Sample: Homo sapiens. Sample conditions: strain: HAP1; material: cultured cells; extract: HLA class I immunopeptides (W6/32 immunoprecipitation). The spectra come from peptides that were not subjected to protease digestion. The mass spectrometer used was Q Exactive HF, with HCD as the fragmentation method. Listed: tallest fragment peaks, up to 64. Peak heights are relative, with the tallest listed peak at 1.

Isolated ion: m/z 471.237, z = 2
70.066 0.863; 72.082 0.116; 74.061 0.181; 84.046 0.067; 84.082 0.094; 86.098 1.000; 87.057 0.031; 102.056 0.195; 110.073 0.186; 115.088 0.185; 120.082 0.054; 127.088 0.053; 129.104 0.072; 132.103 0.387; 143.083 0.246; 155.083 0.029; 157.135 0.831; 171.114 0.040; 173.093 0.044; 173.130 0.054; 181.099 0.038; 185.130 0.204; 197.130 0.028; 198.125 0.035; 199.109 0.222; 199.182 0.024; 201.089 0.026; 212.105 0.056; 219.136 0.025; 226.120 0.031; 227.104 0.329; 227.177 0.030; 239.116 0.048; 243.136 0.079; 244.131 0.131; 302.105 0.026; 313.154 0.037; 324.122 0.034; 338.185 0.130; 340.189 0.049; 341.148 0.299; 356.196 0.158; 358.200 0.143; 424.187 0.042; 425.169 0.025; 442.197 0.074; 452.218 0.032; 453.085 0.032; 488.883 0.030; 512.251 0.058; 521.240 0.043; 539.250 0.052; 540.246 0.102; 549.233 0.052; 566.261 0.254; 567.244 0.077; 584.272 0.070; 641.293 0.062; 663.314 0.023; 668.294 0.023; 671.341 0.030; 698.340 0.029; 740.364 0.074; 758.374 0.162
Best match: AATPENPEI
Chance of being right: 0.98
Other candidates: none found
Modified residues: none | Chemical formula: C40H64N10O16 | Share of listed intensity explained: 63% | Cleavages seen: 4 of 8 | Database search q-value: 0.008 | Protein match: c-Myc-binding protein (MYCBP, Q99417) | Protein positions: 54-62 | Protein's organism: Homo sapiens | Neutral mass: 940.459 Da | Order not fixed by the main ion series: P4-N6, P7-E8
Assigned peaks: 70.066 -> immonium P | 74.061 -> immonium T | 84.046 -> immonium E-H2O | 86.098 -> immonium L/I | 87.057 -> immonium N | 102.056 -> immonium E | 115.088 -> a(2) | 132.103 -> y(1) | 143.083 -> b(2) | 155.083 -> int AT-H2O | 171.114 -> int TP-CO | 173.093 -> int AT | 181.099 -> int TP-H2O | 199.109 -> int TP | 212.105 -> int NP | 226.120 -> b(3)-H2O | 227.104 -> int PE | 243.136 -> y(2)-H2O | 244.131 -> b(3) | 340.189 -> y(3)-H2O | 341.148 -> int PEN | 358.200 -> y(3) | 442.197 -> int TPEN | 452.218 -> b(5)-H2O | 566.261 -> b(6)-H2O | 567.244 -> b(6)-NH3 | 584.272 -> b(6) | 663.314 -> b(7)-H2O | 698.340 -> y(6)